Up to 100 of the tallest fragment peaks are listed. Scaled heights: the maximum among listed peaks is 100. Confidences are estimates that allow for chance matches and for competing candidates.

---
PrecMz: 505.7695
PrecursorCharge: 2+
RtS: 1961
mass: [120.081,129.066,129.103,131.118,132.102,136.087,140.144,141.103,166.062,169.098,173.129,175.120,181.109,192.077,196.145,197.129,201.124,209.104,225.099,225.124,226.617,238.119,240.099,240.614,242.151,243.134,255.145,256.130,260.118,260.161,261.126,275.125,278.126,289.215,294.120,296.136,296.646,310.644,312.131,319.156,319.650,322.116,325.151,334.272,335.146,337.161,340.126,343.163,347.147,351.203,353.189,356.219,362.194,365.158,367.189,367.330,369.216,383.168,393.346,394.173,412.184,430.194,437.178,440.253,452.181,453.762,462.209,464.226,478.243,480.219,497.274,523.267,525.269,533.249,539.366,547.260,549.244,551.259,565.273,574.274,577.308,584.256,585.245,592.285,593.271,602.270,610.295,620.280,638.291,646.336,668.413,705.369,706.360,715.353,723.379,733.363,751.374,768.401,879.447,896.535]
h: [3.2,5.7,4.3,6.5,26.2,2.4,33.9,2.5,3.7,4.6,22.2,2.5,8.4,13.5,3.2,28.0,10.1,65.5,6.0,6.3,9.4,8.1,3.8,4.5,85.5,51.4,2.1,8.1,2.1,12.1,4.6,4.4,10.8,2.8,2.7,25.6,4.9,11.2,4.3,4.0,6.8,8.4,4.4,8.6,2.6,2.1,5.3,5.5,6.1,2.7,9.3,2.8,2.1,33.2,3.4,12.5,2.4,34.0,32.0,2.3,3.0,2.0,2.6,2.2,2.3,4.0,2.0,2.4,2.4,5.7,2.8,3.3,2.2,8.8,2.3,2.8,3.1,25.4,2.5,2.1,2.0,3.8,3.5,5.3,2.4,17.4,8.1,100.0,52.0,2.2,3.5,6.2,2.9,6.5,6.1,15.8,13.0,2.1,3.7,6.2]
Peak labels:
mz,ion
132.10,y1 +L
260.16,y2 +Q
209.10,b2 +AH
296.14,b3 +S
383.17,b4 +S
480.22,b5 +P
240.61,b5++
551.26,b6 +A
638.29,b7 +S
319.65,b7++
751.37,b8 +L
242.15,y2-H2O
243.13,y2-NH3
356.22,y3-NH3
278.13,b3-H2O
365.16,b4-H2O
462.21,b5-H2O
533.25,b6-H2O
620.28,b7-H2O
310.64,b7-H2O++
733.36,b8-H2O
367.19,b8-H2O++
181.11,a2
523.27,a6
610.30,a7
723.38,a8
141.10,int PA-CO
169.10,int PA
173.13,int SL-CO
201.12,int SL
225.10,int HS
238.12,int SPA-H2O
256.13,int SPA
294.12,int HSS-H2O
312.13,int HSS
343.16,int SSPA
369.22,int PASL
497.27,int PASLQ
Proposed sequence: AHSSPASLQL
Confidence: 99%
Modifications: none
Monoisotopic mass: 1009.5193 Da
Precursor error: +5.1 ppm
Matched intensity: 67%
Bonds covered: 8 of 9
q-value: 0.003
From protein: Transcriptional coactivator YAP1 (YAP1, P46937)
Protein positions: 125-134
Species: Homo sapiens
Specificity: one end was not made by the enzyme
Residues whose order the peaks leave open: A1-H2

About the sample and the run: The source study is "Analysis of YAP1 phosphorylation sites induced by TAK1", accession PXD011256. Species sampled: Homo sapiens. Recorded for this sample: strain: HEK293T; material: cells; genotype: Flag-YAP with HA-TAK1 overexpression; extract: anti-Flag immunoprecipitate (YAP). Digestion protease: trypsin. These are HCD spectra acquired on LTQ Orbitrap Elite.